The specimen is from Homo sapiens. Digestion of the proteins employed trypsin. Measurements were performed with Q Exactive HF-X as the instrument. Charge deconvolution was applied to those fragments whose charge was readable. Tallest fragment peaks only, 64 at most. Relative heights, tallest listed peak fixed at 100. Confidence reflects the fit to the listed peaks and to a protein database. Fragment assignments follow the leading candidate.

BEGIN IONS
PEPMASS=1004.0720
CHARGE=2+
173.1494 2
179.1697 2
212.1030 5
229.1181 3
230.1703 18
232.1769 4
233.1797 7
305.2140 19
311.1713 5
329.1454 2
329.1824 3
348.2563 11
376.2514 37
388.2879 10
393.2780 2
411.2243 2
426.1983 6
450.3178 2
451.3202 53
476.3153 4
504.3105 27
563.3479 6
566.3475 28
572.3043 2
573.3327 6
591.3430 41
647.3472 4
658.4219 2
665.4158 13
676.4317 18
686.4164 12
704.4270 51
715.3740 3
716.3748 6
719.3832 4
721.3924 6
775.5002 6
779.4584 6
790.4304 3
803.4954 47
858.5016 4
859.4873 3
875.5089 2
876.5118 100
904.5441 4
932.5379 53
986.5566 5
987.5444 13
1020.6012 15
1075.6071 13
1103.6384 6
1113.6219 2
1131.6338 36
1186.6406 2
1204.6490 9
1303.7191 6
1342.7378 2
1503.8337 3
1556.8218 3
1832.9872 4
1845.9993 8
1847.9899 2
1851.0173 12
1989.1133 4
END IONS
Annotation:
mz,ion
212.1030,int PN
229.1181,int VE
305.2140,tag ion
311.1713,int PNV
329.1454,int EAQ
329.1824,int QSL
348.2563,a1
376.2514,b1
426.1983,int EAQP
451.3202,y1
476.3153,a2
504.3105,b2
563.3479,a3
566.3475,y2
573.3327,b3-H2O
591.3430,b3
665.4158,y3
676.4317,a4
686.4164,b4-H2O
704.4270,b4
775.5002,a5
779.4584,y4
803.4954,b5
858.5016,y5-H2O
859.4873,y5-NH3
876.5118,y5
904.5441,a6
932.5379,b6
986.5566,b7-NH3
987.5444,y6-NH3
1075.6071,y7
1103.6384,a8
1113.6219,b8-H2O
1131.6338,b8
1186.6406,y8-H2O
1204.6490,y8
1303.7191,y9
1342.7378,b10
1503.8337,y11
1556.8218,b12
Top candidate: [TMTpro]-AQSLVEAQPNVDK[TMTpro] (firm, 99%)
PTMs: a TMTpro tag on the N-terminus and a TMTpro tag on K13 | Formula: C75[13C]14H149N19[15N]4O28 | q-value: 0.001 | From protein: 2-oxoglutarate dehydrogenase complex component E1 (OGDH, Q02218) | Species: Homo sapiens | Termini: one end was not made by the enzyme | Order not fixed by the main ion series: A7-Q8